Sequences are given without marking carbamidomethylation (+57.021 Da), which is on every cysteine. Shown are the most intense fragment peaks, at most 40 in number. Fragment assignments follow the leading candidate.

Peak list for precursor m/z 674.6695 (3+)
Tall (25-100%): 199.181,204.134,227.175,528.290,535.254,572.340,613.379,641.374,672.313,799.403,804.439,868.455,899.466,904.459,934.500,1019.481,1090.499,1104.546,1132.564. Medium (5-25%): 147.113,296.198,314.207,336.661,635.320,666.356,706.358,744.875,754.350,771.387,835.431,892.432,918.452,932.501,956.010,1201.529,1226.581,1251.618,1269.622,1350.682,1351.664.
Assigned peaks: 641.37: b5, 672.31: y6, 1104.55: b9, 804.44: b6, 1090.50: y10, 528.29: b4, 535.25: y5, 204.13: y2, 613.38: a5, 771.39: y7, 1251.62: b10, 918.45: y8, 1350.68: b11, 336.66: y6(2+), 754.35: y7-NH3, 932.50: b7, 147.11: y1, 1201.53: y11-NH3
Plausible peptides:
1. [Carbamyl]-LRSQLYQGDFVHAMEGK [99%]
Elemental formula: C88H136N26O27S
Calculated mass: 2020.9789 Da
Bonds covered: 10 of 16
Source protein: Lysine-specific demethylase 2B (KDM2B, Q8NHM5)
Position in protein: 74-90
Neutral mass: 2020.987 Da
Stretches of unproven order: L1-Q4, G8-D9, A13-E15

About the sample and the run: The sample under study is from Homo sapiens. Digestion of the proteins employed trypsin. Fragmented by HCD.